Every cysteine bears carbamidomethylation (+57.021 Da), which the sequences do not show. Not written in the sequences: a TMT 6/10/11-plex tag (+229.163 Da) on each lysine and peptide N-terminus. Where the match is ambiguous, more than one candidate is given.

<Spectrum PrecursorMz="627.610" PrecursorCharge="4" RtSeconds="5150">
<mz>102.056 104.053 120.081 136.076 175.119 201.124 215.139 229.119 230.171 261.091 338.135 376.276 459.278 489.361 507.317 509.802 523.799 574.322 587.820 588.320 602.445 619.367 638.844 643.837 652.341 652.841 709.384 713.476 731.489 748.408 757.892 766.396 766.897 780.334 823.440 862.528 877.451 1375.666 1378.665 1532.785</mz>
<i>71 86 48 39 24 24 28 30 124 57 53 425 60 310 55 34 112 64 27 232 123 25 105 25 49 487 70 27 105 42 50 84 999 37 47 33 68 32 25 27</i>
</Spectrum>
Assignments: 376.276 y1 +K; 489.361 y2 +L; 602.445 y3 +L; 862.528 y5 +ME; 731.489 b3 +KGS; 459.278 b5^2+ +GE; 523.799 b6^2+ +E; 588.320 b7^2+ +E; 652.841 b8^2+ +E; 709.384 b9^2+ +I; 1532.785 b10 +D; 766.897 b10^2+; 823.440 b11^2+ +I; 713.476 b3-H2O; 643.837 b8-H2O^2+; 757.892 b10-H2O^2+; 201.124 internal ID-CO; 229.119 internal ID; 261.091 internal ME; 102.056 Imm-E; 104.053 Imm-M; 230.171 tag ion
Peptide call: KGSGEEEEIDIMELLK
Chance of being right: 90%
Formula: C101[13C]12H190N21[15N]3O36S; Backbone bonds with an ion: 11 of 15; Source protein: Titin (Ttn, A2ASS6); Observed mass: 2506.411 Da

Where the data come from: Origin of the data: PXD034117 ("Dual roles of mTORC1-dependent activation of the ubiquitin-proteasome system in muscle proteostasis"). The analysed material came from Mus musculus. Gastrocnemius or tibialis anterior lysed in SDC, trypsin digested, TMT 10-plex labeled, high-pH fractionated into 12 fractions; nanoLC (EASY-nLC 1000, C18, 90 min gradient) on Q Exactive HF, HCD. Conditions of this sample: material: skeletal muscle. The protease here was trypsin. Note that the instrument was Q Exactive HF.